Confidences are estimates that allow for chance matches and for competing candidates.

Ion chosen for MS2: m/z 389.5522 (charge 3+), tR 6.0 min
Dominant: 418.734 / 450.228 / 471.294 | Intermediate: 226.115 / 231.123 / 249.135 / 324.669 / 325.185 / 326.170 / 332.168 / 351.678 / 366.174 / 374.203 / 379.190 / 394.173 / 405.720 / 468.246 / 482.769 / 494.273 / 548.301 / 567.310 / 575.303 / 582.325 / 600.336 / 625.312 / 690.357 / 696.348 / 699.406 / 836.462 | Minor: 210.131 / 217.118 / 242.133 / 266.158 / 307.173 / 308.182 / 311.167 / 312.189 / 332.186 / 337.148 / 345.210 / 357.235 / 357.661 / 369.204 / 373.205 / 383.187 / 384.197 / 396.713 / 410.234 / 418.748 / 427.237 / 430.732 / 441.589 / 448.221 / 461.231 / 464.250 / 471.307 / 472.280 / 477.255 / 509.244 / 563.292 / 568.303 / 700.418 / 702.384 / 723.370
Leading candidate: AMKHVEPQVK
Assignment confidence: 0.99
PTMs: none
Chemical formula: C51H87N15O14S
Calculated mass: 1165.6278 Da
Precursor error: +6.0 ppm
From protein: Mitochondrial import inner membrane translocase subunit TIM14 (Dnajc19, Q9CQV7)
Position in protein: 25-34
Organism: Mus musculus
Order not fixed by the main ion series: M2-K3, P7-Q8, V9-K10
Matched peaks:
- int PQV, 325.185
- int VEP, 326.170
- y7++, 418.734
- b4-H2O, 450.228
- b8++, 461.231
- b4, 468.246
- y4, 471.294
- int KHVE, 494.273
- y9++, 548.301
- b5, 567.310
- y5-H2O, 582.325
- y5, 600.336
- b6, 696.348
- y6, 699.406
- y7, 836.462

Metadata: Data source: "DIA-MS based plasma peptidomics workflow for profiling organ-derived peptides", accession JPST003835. Sampled organism(s): Mus musculus. The study builds a DIA-MS peptidomics workflow for mouse plasma, using organ-derived peptides to make empirical spectral libraries. Peptide extracts from plasma and eleven organs were acquired by DDA and DIA, used to build libraries, and then applied to plasma DIA data. No protease was added before measurement. The instrument was timsTOF HT.